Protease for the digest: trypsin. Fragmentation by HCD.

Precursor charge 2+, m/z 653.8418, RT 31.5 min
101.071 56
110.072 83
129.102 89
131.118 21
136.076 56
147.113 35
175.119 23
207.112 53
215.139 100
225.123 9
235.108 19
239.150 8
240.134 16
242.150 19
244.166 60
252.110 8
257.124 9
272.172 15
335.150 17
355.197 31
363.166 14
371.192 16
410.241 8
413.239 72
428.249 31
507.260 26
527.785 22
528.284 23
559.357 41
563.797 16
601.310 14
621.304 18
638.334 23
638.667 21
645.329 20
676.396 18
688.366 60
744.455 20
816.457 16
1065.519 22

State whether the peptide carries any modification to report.
The answer is no.

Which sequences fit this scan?
  AYQQKPYPSPK, 0.99

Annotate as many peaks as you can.
m/z 147.11: y1
m/z 244.17: y2
m/z 428.25: y4
m/z 688.37: y6
m/z 816.46: y7
m/z 235.11: b2
m/z 363.17: b3
m/z 129.10: y1-H2O
m/z 410.24: y4-H2O
m/z 527.79: y9-H2O++
m/z 528.28: y9-NH3++
m/z 601.31: b5-H2O
m/z 207.11: a2
m/z 645.33: prec-NH3++
m/z 101.07: imm(Q)
m/z 136.08: imm(Y)

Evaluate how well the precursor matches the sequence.
Using the theoretical m/z of 653.8431, one obtains an error of -2.1 ppm.